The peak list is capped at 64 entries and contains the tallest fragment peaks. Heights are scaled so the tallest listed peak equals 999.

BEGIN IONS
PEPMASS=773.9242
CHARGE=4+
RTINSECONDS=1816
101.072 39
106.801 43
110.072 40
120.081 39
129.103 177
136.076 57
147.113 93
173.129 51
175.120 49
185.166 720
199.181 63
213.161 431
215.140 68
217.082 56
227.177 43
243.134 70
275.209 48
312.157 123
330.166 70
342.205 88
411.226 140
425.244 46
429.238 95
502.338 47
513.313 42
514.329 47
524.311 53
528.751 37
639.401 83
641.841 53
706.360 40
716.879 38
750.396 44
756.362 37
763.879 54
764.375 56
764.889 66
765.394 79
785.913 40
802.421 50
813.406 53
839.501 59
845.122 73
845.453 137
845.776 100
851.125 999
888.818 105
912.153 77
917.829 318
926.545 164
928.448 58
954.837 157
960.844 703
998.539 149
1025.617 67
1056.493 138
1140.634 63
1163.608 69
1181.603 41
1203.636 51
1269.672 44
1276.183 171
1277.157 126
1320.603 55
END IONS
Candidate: VLESIPEELRDKIATEEDVSSIHNLKK
Conf.: 0.50
Lower-ranked matches: VIESIPEELRDKIATEEDVSSIHNLKK (prob. 0.50)
Observed mass: 3091.668 Da
Peak labels for the leading candidate:
m/z 851.125: y22+++
m/z 185.166: a2+
m/z 960.844: y25+++
m/z 213.161: b2+
m/z 917.829: y24+++
m/z 129.103: y1-H2O+
m/z 1276.183: y22++
m/z 926.545: y8+
m/z 998.539: y26+++
m/z 411.226: b4-H2O+
m/z 312.157: LES-H2O internal
m/z 888.818: y23+++
m/z 429.238: b4+
m/z 147.113: y1+
m/z 342.205: b3+
m/z 639.401: y5+
m/z 330.166: LES internal
m/z 243.134: LE internal
m/z 215.140: LE-CO internal
m/z 1025.617: y9+
m/z 1140.634: y10+
m/z 217.082: ES internal
m/z 524.311: b5-H2O+
m/z 275.209: y2+
m/z 502.338: y4+
m/z 750.396: y13++
m/z 513.313: y9++
m/z 785.913: y14++
m/z 110.072: immonium H

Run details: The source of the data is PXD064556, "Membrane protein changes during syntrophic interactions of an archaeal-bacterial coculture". The study's record names Nitratidesulfovibrio vulgaris str. Hildenborough and Methanococcus maripaludis S2. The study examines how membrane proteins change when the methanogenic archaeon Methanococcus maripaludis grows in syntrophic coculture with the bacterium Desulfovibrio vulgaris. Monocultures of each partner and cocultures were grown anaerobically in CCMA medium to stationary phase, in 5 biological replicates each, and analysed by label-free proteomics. Conditions of this sample: material: whole cells; medium: CCMA medium, anaerobic, 37 °C; time: stationary phase. Digestion of the proteins employed trypsin. Mass spectrometer Orbitrap Exploris 480, fragmentation HCD.